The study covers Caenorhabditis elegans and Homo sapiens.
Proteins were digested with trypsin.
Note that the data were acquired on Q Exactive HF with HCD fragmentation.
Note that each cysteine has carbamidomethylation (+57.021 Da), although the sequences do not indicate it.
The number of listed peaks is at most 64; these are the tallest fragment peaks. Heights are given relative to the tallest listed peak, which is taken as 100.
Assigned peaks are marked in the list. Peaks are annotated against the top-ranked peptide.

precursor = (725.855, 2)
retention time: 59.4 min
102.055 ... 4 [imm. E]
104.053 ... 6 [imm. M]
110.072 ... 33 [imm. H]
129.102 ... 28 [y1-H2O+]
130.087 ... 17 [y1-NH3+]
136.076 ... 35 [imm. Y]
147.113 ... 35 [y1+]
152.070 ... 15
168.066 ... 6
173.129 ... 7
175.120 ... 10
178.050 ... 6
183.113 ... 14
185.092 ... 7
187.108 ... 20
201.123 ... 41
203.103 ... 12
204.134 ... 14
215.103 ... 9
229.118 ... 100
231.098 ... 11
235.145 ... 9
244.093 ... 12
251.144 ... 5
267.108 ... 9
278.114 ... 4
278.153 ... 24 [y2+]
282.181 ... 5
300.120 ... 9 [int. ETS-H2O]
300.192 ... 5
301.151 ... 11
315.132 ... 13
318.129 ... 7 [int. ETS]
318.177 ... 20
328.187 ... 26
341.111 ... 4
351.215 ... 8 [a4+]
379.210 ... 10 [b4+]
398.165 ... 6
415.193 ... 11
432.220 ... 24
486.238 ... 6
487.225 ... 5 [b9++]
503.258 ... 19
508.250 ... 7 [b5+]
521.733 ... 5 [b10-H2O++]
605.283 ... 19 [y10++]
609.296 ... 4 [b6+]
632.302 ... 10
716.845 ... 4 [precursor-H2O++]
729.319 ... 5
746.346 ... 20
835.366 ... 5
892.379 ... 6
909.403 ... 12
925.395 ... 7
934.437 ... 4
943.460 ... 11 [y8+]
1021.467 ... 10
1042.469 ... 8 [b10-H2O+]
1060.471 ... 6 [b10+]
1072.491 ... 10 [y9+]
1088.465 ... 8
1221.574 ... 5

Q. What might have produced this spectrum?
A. AGIHETSYNSIMK
Estimated confidence: 0.99